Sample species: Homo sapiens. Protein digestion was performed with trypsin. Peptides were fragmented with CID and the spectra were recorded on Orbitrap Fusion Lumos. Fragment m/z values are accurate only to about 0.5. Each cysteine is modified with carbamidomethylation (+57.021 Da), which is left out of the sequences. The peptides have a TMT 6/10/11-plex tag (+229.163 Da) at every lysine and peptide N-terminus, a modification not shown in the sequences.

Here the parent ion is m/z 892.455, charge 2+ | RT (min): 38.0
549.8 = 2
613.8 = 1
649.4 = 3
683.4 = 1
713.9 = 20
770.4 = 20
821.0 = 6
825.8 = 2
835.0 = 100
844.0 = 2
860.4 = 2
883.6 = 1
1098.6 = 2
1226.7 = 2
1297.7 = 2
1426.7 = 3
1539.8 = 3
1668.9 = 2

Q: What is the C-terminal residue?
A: Proline (P)

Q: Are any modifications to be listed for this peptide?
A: No, none to report.

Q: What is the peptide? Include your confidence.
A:
  ARPEAAGSEGAAELEP (firm)

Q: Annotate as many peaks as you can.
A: 835.0 (b15^2+), 770.4 (b14^2+), 713.9 (b13^2+), 1539.8 (b14), 649.4 (b12^2+), 1426.7 (b13), 1297.7 (b12), 1098.6 (b9), 1226.7 (b11), 1668.9 (b15), 683.4 (b4)

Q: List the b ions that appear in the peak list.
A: b4, b9, b11, b12, b13, b14 and b15.

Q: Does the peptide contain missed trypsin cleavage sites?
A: There are none.